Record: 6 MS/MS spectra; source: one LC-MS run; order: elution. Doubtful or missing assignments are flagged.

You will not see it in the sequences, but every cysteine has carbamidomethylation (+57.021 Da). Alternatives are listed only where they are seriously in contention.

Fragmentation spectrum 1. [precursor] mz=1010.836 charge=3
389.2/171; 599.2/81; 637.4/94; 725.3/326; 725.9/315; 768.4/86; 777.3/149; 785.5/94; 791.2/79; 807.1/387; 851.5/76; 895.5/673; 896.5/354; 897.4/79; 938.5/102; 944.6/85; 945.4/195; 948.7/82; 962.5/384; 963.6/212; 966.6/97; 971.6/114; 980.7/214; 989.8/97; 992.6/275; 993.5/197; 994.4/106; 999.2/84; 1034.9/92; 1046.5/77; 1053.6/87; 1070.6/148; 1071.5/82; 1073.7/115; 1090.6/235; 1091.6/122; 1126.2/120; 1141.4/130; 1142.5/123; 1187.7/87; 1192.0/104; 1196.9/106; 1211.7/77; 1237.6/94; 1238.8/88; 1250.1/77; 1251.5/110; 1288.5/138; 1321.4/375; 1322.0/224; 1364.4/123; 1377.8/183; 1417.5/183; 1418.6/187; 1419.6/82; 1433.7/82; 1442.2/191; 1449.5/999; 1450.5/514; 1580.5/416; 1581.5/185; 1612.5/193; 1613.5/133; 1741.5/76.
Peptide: SVKVENGAWVAFEYPDFQ(deam)GQQFILEK (low, 60%); SVKVENGAWVAFEYPDFQGQQFILEK via the M+1 peak (very low, 10%)
Neutral mass: 3029.486 Da
Peak identities, assuming the first:
389.2/171 y3 or y6 2+; 599.2/81 ?; 637.4/94 ?; 725.3/326 ?; 725.9/315 y12 2+; 768.4/86 ?; 777.3/149 y6; 785.5/94 b8; 791.2/79 b14 2+; 807.1/387 y13 2+; 851.5/76 ?; 895.5/673 ?; 896.5/354 ?; 897.4/79 ?; 938.5/102 ?; 944.6/85 ?; 945.4/195 y15 2+ or y8-NH3; 948.7/82 ?; 962.5/384 y8; 963.6/212 y8 iso1; 966.6/97 ?; 971.6/114 ?; 980.7/214 y16 2+; 989.8/97 ?; 992.6/275 ?; 993.5/197 ?; 994.4/106 ?; 999.2/84 ?; 1034.9/92 b18 2+; 1046.5/77 ?; 1053.6/87 ?; 1070.6/148 b10; 1071.5/82 b10 iso1; 1073.7/115 ?; 1090.6/235 ?; 1091.6/122 ?; 1126.2/120 ?; 1141.4/130 b11; 1142.5/123 ?; 1187.7/87 y20 2+; 1192.0/104 b21 2+; 1196.9/106 ?; 1211.7/77 ?; 1237.6/94 ?; 1238.8/88 ?; 1250.1/77 ?; 1251.5/110 ?; 1288.5/138 b12; 1321.4/375 b23 2+; 1322.0/224 ?; 1364.4/123 ?; 1377.8/183 ?; 1417.5/183 b13; 1418.6/187 b13 iso1; 1419.6/82 ?; 1433.7/82 b25-H2O 2+ or y12-NH3; 1442.2/191 ?; 1449.5/999 ?; 1450.5/514 ?; 1580.5/416 b14; 1581.5/185 b14 iso1; 1612.5/193 ?; 1613.5/133 ?; 1741.5/76 ?.

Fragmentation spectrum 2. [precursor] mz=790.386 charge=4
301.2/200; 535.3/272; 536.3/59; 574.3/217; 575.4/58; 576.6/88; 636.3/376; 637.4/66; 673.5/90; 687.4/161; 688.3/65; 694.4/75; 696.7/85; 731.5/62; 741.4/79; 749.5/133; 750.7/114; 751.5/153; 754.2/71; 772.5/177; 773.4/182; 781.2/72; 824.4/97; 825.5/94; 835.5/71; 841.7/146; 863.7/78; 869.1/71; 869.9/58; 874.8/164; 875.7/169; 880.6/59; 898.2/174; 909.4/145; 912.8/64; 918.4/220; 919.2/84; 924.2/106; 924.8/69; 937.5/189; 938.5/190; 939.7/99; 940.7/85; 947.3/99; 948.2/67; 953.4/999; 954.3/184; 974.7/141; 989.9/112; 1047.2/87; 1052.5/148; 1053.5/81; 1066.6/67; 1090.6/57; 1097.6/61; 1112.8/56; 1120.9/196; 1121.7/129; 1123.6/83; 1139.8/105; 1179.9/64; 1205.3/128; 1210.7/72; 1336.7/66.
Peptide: RYRLPSN(deam)VDQSALSCSLSADGMLTFSGPK (low, 45%); RYRLPSNVDQ(deam)SALSCSLSADGMLTFSGPK (very low, 30%); RYR(cit)LPSNVDQSALSCSLSADGMLTFSGPK (very low, 10%)
Neutral mass: 3157.515 Da
Peak identities, assuming the first:
301.2/200 y3; 535.3/272 y5; 536.3/59 y5 iso1; 574.3/217 ?; 575.4/58 ?; 576.6/88 ?; 636.3/376 y6; 637.4/66 y6 iso1; 673.5/90 ?; 687.4/161 ?; 688.3/65 ?; 694.4/75 ?; 696.7/85 ?; 731.5/62 y7-H2O; 741.4/79 ?; 749.5/133 y7; 750.7/114 ?; 751.5/153 b13 2+; 754.2/71 ?; 772.5/177 ?; 773.4/182 b6; 781.2/72 ?; 824.4/97 ?; 825.5/94 ?; 835.5/71 ?; 841.7/146 ?; 863.7/78 ?; 869.1/71 ?; 869.9/58 ?; 874.8/164 b15 2+; 875.7/169 ?; 880.6/59 ?; 898.2/174 ?; 909.4/145 ?; 912.8/64 ?; 918.4/220 b16 2+; 919.2/84 ?; 924.2/106 ?; 924.8/69 ?; 937.5/189 y9; 938.5/190 ?; 939.7/99 ?; 940.7/85 ?; 947.3/99 y27 3+; 948.2/67 ?; 953.4/999 b26 3+; 954.3/184 ?; 974.7/141 ?; 989.9/112 ?; 1047.2/87 ?; 1052.5/148 y10; 1053.5/81 y10 iso1; 1066.6/67 ?; 1090.6/57 ?; 1097.6/61 ?; 1112.8/56 ?; 1120.9/196 ?; 1121.7/129 ?; 1123.6/83 y11; 1139.8/105 ?; 1179.9/64 ?; 1205.3/128 ?; 1210.7/72 y12; 1336.7/66 ?.

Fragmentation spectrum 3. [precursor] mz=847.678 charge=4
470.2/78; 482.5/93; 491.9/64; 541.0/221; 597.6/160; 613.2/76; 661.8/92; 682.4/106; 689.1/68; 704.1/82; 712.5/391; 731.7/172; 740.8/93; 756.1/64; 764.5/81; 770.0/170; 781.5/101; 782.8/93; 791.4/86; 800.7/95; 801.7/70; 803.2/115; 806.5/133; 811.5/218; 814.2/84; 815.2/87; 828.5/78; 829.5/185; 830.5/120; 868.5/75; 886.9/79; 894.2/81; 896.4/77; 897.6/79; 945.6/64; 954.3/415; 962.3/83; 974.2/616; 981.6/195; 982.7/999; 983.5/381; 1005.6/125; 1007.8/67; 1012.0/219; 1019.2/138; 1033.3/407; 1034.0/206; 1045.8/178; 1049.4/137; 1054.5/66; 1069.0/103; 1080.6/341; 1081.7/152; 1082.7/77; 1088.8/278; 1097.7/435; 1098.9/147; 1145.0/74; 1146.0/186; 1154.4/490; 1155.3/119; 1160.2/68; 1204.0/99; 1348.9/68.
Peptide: RYNYIASLVIETGFCNSGILSHSIWDVSGK via the M+1 peak (high, 90%)
Formula: C152H232N40O46S | Neutral mass: 3386.683 Da (M+1 peak) | Residues whose order the peaks leave open: R1-A6, F14-C15, N16-I24, W25-K30
Peak identities:
470.2/78 ?; 482.5/93 ?; 491.9/64 ?; 541.0/221 b9 2+; 597.6/160 b10 2+; 613.2/76 ?; 661.8/92 ?; 682.4/106 ?; 689.1/68 ?; 704.1/82 ?; 712.5/391 b12 2+; 731.7/172 ?; 740.8/93 ?; 756.1/64 ?; 764.5/81 ?; 770.0/170 y21 3+; 781.5/101 b6; 782.8/93 ?; 791.4/86 ?; 800.7/95 y15 2+; 801.7/70 ?; 803.2/115 ?; 806.5/133 ?; 811.5/218 ?; 814.2/84 ?; 815.2/87 ?; 828.5/78 ?; 829.5/185 ?; 830.5/120 ?; 868.5/75 b7; 886.9/79 ?; 894.2/81 ?; 896.4/77 ?; 897.6/79 ?; 945.6/64 ?; 954.3/415 y17 2+; 962.3/83 ?; 974.2/616 ?; 981.6/195 b8; 982.7/999 y18 2+; 983.5/381 ?; 1005.6/125 ?; 1007.8/67 ?; 1012.0/219 ?; 1019.2/138 ?; 1033.3/407 y19 2+; 1034.0/206 ?; 1045.8/178 ?; 1049.4/137 ?; 1054.5/66 ?; 1069.0/103 ?; 1080.6/341 ?; 1081.7/152 ?; 1082.7/77 ?; 1088.8/278 ?; 1097.7/435 y20 2+; 1098.9/147 ?; 1145.0/74 ?; 1146.0/186 ?; 1154.4/490 y21 2+; 1155.3/119 ?; 1160.2/68 ?; 1204.0/99 y22 2+; 1348.9/68 b24 2+.

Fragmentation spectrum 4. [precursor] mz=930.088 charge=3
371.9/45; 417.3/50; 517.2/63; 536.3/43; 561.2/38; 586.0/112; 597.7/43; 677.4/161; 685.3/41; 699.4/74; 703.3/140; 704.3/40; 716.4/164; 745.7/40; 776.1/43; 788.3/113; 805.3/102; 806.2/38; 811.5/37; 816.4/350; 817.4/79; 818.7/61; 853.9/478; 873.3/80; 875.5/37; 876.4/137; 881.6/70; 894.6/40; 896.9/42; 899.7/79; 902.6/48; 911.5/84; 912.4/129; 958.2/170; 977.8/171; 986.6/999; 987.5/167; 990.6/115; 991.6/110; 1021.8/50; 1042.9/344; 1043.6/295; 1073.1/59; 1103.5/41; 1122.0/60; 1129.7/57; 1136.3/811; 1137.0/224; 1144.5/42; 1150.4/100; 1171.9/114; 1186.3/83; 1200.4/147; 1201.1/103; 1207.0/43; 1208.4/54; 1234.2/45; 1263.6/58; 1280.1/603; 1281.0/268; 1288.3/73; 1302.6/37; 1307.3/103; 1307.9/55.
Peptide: VECGAWIGYEHTSFCGQQFILER via the M+1 peak (moderate, 80%)
Neutral mass: 2787.242 Da (M+1 peak)
Peak identities:
371.9/45 ?; 417.3/50 y3; 517.2/63 b5; 536.3/43 ?; 561.2/38 ?; 586.0/112 ?; 597.7/43 ?; 677.4/161 y5; 685.3/41 b6-H2O; 699.4/74 ?; 703.3/140 b6; 704.3/40 b6 iso1; 716.4/164 ?; 745.7/40 ?; 776.1/43 ?; 788.3/113 a7 or y6-NH3; 805.3/102 y6; 806.2/38 y6 iso1; 811.5/37 ?; 816.4/350 b7; 817.4/79 b7 iso1; 818.7/61 ?; 853.9/478 y21 3+; 873.3/80 b8; 875.5/37 ?; 876.4/137 y14 2+; 881.6/70 ?; 894.6/40 ?; 896.9/42 ?; 899.7/79 ?; 902.6/48 ?; 911.5/84 ?; 912.4/129 ?; 958.2/170 y15 2+; 977.8/171 ?; 986.6/999 y16 2+; 987.5/167 ?; 990.6/115 y8; 991.6/110 ?; 1021.8/50 ?; 1042.9/344 y17 2+; 1043.6/295 ?; 1073.1/59 ?; 1103.5/41 ?; 1122.0/60 ?; 1129.7/57 b19 2+; 1136.3/811 y18 2+; 1137.0/224 ?; 1144.5/42 ?; 1150.4/100 y9; 1171.9/114 y19 2+; 1186.3/83 b20 2+; 1200.4/147 y20 2+; 1201.1/103 ?; 1207.0/43 ?; 1208.4/54 ?; 1234.2/45 ?; 1263.6/58 ?; 1280.1/603 y21 2+; 1281.0/268 ?; 1288.3/73 ?; 1302.6/37 b11; 1307.3/103 b22 2+; 1307.9/55 ?.

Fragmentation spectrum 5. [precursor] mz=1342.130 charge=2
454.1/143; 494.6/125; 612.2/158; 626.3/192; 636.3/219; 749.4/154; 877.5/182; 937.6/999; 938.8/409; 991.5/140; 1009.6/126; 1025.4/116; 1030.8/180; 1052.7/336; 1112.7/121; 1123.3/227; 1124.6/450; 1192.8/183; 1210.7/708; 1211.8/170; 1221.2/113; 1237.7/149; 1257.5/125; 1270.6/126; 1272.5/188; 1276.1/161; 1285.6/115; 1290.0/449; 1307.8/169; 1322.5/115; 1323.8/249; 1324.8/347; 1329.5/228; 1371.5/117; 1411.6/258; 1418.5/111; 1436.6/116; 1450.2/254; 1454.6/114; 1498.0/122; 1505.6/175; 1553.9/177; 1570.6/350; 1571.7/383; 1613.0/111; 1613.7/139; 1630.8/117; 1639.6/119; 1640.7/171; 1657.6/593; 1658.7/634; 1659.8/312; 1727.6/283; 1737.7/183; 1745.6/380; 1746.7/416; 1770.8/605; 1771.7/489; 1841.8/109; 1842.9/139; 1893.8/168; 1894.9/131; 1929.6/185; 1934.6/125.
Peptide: no confident match
Neutral mass: 2682.245 Da

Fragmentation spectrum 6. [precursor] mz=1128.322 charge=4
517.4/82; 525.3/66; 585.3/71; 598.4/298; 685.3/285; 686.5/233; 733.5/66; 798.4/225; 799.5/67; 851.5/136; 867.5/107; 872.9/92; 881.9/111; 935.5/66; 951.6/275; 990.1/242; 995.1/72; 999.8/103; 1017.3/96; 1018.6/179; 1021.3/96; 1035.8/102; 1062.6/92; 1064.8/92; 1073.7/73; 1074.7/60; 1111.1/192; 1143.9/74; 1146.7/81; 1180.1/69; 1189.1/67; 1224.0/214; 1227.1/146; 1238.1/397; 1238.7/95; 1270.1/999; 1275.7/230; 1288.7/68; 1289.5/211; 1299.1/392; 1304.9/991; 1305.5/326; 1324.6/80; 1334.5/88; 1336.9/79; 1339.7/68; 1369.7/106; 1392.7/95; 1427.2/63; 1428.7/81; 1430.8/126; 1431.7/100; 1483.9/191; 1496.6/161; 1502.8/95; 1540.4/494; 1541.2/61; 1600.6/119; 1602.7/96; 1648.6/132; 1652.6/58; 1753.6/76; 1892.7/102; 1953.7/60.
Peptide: RALGPFYPSRLFDQFFGEGLFEYDLLPFLSSTISPYYR via the M+1 peak (high, 90%)
Formula: C218H306N48O57 | Neutral mass: 4509.259 Da (M+1 peak) | Residues whose order the peaks leave open: R1-F21, E22-Y23, P27-L29, S30-T32, P35-R38
Peak identities:
517.4/82 ?; 525.3/66 ?; 585.3/71 ?; 598.4/298 y4; 685.3/285 y5; 686.5/233 ?; 733.5/66 ?; 798.4/225 y6; 799.5/67 y6 iso1; 851.5/136 ?; 867.5/107 ?; 872.9/92 ?; 881.9/111 ?; 935.5/66 ?; 951.6/275 ?; 990.1/242 ?; 995.1/72 ?; 999.8/103 ?; 1017.3/96 ?; 1018.6/179 ?; 1021.3/96 ?; 1035.8/102 ?; 1062.6/92 ?; 1064.8/92 ?; 1073.7/73 y9; 1074.7/60 y9 iso1; 1111.1/192 ?; 1143.9/74 ?; 1146.7/81 ?; 1180.1/69 ?; 1189.1/67 ?; 1224.0/214 b21 2+; 1227.1/146 ?; 1238.1/397 b32 3+; 1238.7/95 ?; 1270.1/999 ?; 1275.7/230 ?; 1288.7/68 ?; 1289.5/211 ?; 1299.1/392 ?; 1304.9/991 b34 3+; 1305.5/326 ?; 1324.6/80 ?; 1334.5/88 ?; 1336.9/79 ?; 1339.7/68 ?; 1369.7/106 b23 2+; 1392.7/95 ?; 1427.2/63 b24 2+; 1428.7/81 ?; 1430.8/126 y12; 1431.7/100 y12 iso1; 1483.9/191 b25 2+; 1496.6/161 ?; 1502.8/95 b13-H2O; 1540.4/494 b26 2+; 1541.2/61 ?; 1600.6/119 ?; 1602.7/96 ?; 1648.6/132 ?; 1652.6/58 ?; 1753.6/76 b30-H2O 2+; 1892.7/102 ?; 1953.7/60 ?.

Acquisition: Derived from Rattus norvegicus. Recorded for this sample: strain: Brown Norway; material: retina. Proteolysis: trypsin. MS/MS acquired on LTQ Orbitrap Velos. The fragment scans are low resolution (about ±0.5 m/z).